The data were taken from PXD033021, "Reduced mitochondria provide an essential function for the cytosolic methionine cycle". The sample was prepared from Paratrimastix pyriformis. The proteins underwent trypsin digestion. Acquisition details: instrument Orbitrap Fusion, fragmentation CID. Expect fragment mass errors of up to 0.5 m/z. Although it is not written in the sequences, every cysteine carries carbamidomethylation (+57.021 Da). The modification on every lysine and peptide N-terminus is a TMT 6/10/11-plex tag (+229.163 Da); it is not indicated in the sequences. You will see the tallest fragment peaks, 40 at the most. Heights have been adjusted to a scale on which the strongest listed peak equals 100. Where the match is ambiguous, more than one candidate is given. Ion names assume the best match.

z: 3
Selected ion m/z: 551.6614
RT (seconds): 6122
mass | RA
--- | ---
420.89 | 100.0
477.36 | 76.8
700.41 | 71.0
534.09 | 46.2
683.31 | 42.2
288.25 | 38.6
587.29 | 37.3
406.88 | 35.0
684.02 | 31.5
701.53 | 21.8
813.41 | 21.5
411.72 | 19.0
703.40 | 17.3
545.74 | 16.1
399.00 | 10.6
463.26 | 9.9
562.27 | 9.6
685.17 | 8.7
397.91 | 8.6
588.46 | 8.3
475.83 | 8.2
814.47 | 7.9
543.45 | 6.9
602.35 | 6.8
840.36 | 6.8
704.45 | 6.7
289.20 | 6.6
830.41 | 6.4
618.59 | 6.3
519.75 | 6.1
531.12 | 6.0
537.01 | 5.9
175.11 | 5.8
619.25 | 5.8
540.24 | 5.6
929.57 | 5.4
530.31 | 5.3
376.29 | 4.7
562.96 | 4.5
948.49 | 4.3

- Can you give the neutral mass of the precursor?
  In daltons, 1651.962, from (m/z − 1.00728) × 3.

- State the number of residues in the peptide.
  The peptide is 12 residues long.

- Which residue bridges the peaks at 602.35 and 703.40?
  They sit 101.05 apart, and that matches threonine (T) (residue mass 101.05).

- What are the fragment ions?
  y1: 175.11
y2: 288.25
y4: 530.31
y5: 587.29
y6: 700.41
y7: 813.41
y8^2+: 475.83
b3: 602.35
b4: 703.40
b5: 840.36
b5^2+: 420.89
b6^2+: 477.36
b7^2+: 534.09
b8^2+: 562.27
b10^2+: 683.31
b5-18^2+: 411.72
precursor-18^3+: 545.74
y5 M+1: 588.46
y6 M+1: 701.53
b4 M+1: 704.45
y7 M+1: 814.47

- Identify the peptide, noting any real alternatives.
  FPQTHIIGIEIR
Probability: 99%

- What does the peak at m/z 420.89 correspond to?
  At m/z 420.89: b5^2+, corresponding to the first 5 residues (FPQTH), charge 2+.

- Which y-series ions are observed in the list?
  y1, y2, y4, y5, y6, y7 and y8.

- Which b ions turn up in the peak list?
  b3, b4, b5, b6, b7, b8 and b10.

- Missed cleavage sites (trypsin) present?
  No missed sites.